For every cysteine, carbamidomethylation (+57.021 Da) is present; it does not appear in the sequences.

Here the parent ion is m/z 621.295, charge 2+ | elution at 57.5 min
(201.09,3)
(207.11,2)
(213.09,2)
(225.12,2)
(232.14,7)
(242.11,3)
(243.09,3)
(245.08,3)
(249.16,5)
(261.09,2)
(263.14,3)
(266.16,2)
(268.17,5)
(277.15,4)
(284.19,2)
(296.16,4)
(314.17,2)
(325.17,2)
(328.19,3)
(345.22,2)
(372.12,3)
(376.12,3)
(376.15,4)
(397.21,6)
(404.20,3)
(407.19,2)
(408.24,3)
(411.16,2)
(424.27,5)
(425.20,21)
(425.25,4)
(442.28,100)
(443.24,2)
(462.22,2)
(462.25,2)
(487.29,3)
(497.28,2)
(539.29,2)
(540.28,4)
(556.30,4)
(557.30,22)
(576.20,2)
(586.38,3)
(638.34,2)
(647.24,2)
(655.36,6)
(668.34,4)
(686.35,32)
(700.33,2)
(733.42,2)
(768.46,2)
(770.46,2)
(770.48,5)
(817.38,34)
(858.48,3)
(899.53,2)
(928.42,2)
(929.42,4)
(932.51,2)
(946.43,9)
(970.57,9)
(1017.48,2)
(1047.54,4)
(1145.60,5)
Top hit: [-17.0265]-QLAEMEDPIGR
ID confidence: 99%
Not ruled out: n/a
Modifications: cyclisation to pyroglutamate on the N-terminus
Molecular formula: C52H84N14O19S
Matched intensity: 72%
Bond coverage: 7 of 10
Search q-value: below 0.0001
Observed mass: 1240.575 Da
Labelled peaks:
(201.09,3) = int(AE)
(207.11,2) = b2-H2O
(213.09,2) = int(DP)
(225.12,2) = b2
(232.14,7) = y2
(242.11,3) = ?
(243.09,3) = ?
(245.08,3) = int(ED)
(249.16,5) = ?
(261.09,2) = int(EM)
(263.14,3) = ?
(266.16,2) = ?
(268.17,5) = a3
(277.15,4) = ?
(284.19,2) = ?
(296.16,4) = b3
(314.17,2) = int(LAE)
(325.17,2) = ?
(328.19,3) = y3-NH3
(345.22,2) = ?
(372.12,3) = ?
(376.12,3) = int(MED)
(376.15,4) = ?
(397.21,6) = a4
(404.20,3) = ?
(407.19,2) = ?
(408.24,3) = ?
(411.16,2) = ?
(424.27,5) = y4-H2O
(425.20,21) = b4
(425.25,4) = y4-NH3
(442.28,100) = y4
(443.24,2) = ?
(462.22,2) = ?
(462.25,2) = ?
(487.29,3) = ?
(497.28,2) = ?
(539.29,2) = y5-H2O
(540.28,4) = y5-NH3
(556.30,4) = ?
(557.30,22) = y5
(576.20,2) = ?
(586.38,3) = ?
(638.34,2) = ?
(647.24,2) = ?
(655.36,6) = ?
(668.34,4) = y6-H2O
(686.35,32) = y6
(700.33,2) = ?
(733.42,2) = ?
(768.46,2) = ?
(770.46,2) = ?
(770.48,5) = ?
(817.38,34) = y7
(858.48,3) = ?
(899.53,2) = ?
(928.42,2) = y8-H2O
(929.42,4) = ?
(932.51,2) = ?
(946.43,9) = y8
(970.57,9) = ?
(1017.48,2) = y9
(1047.54,4) = ?
(1145.60,5) = ?

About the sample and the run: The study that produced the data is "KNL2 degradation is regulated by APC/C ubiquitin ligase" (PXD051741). The sample is from Arabidopsis thaliana. Conditions of this sample: extract: IgG bead affinity purification, in-gel tryptic digest. For digestion, trypsin was used. Acquisition was done on maXis.